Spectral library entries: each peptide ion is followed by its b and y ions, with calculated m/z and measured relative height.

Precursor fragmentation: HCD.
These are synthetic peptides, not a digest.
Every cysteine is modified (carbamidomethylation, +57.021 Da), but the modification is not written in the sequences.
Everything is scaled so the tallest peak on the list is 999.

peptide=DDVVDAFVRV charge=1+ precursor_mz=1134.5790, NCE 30
274.187 (40) "y2"
330.130 (130) "b3"
429.198 (50) "b4"
544.225 (50) "b5"
591.361 (999) "y5"
615.262 (170) "b6"
762.330 (70) "b7"
805.457 (60) "y7"
904.525 (549) "y8"
1017.500 (40) "b9"
1019.552 (290) "y9"

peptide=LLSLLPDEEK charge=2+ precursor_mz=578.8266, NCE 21
227.175 (809) "b2"
276.155 (20) "y2"
314.207 (190) "b3"
405.198 (10) "y3"
427.292 (170) "b4"
465.743 (90) "y8^2+"
522.285 (50) "y9^2+"
540.376 (190) "b5"
617.278 (659) "y5"
730.362 (260) "y6"
843.446 (110) "y7"
930.478 (999) "y8"
1043.562 (40) "y9"

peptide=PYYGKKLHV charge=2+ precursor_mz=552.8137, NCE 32
118.086 (50) "y1"
255.145 (420) "y2"
261.123 (769) "b2"
368.229 (120) "y3"
422.756 (170) "y7^2+"
424.187 (130) "b3"
481.208 (30) "b4"
494.274 (390) "b8^2+"
496.324 (140) "y4"
504.287 (310) "y8^2+"
609.303 (60) "b5"
624.419 (70) "y5"
681.441 (460) "y6"
737.398 (60) "b6"
844.504 (999) "y7"
850.482 (90) "b7"
987.541 (30) "b8"
1007.567 (350) "y8"

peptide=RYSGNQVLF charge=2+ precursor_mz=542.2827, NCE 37
166.086 (220) "y1"
279.170 (140) "y2"
289.638 (210) "b5^2+"
320.172 (40) "b2"
353.667 (70) "b6^2+"
407.204 (80) "b3"
464.225 (150) "b4"
578.268 (270) "b5"
706.327 (999) "b6"
805.395 (440) "b7"
918.479 (70) "b8"

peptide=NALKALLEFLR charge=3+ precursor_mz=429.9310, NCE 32
175.119 (410) "y1"
186.087 (130) "b2"
218.139 (40) "y3^2+"
288.203 (230) "y2"
299.171 (100) "b3"
339.203 (10) "y5^2+"
427.266 (30) "b4"
435.271 (799) "y3"
495.311 (140) "y8^2+"
498.303 (120) "b5"
551.853 (30) "y9^2+"
564.314 (999) "y4"
587.371 (10) "y10^2+"
611.388 (140) "b6"
677.398 (340) "y5"
724.472 (20) "b7"
790.482 (210) "y6"
861.519 (420) "y7"
989.614 (30) "y8"

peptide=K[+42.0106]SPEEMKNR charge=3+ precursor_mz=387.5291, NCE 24
175.119 (10) "y1"
258.145 (110) "b2"
274.652 (120) "y4^2+"
289.162 (50) "y2"
339.174 (20) "y5^2+"
403.695 (40) "y6^2+"
417.257 (70) "y3"
452.221 (999) "y7^2+"
484.240 (20) "b4"
495.737 (450) "y8^2+"
548.297 (50) "y4"
613.283 (30) "b5"
677.340 (100) "y5"
806.383 (70) "y6"

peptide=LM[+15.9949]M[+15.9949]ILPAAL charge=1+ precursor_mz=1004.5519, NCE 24
261.127 (20) "b2"
371.229 (110) "y4"
408.162 (70) "b3"
484.313 (70) "y5"
521.246 (340) "b4"
634.330 (999) "b5"
731.383 (30) "b6"
744.432 (30) "y7"
802.420 (160) "b7"
873.457 (360) "b8"

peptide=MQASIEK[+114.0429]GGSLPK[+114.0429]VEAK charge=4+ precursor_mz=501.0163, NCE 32
147.113 (160) "y1"
218.150 (440) "y2"
260.106 (420) "b2"
331.143 (170) "b3"
347.193 (120) "y3"
393.229 (879) "y6^2+"
418.175 (100) "b4"
446.261 (360) "y4"
449.771 (50) "y7^2+"
531.260 (40) "b5"
550.309 (50) "y10^2+"
660.302 (40) "b6"
671.378 (100) "y11^2+"
688.399 (230) "y5"
735.899 (70) "y12^2+"
785.452 (999) "y6"
985.568 (70) "y8"
1042.589 (60) "y9"
1099.611 (70) "y10"

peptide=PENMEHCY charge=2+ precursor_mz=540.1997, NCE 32
182.081 (999) "y1"
227.103 (619) "b2"
341.146 (370) "b3"
342.112 (659) "y2"
369.647 (210) "b6^2+"
427.152 (90) "y6^2+"
449.663 (260) "b7^2+"
472.186 (80) "b4"
479.171 (490) "y3"
608.213 (150) "y4"
738.288 (320) "b6"
739.254 (120) "y5"
853.297 (559) "y6"
982.339 (470) "y7"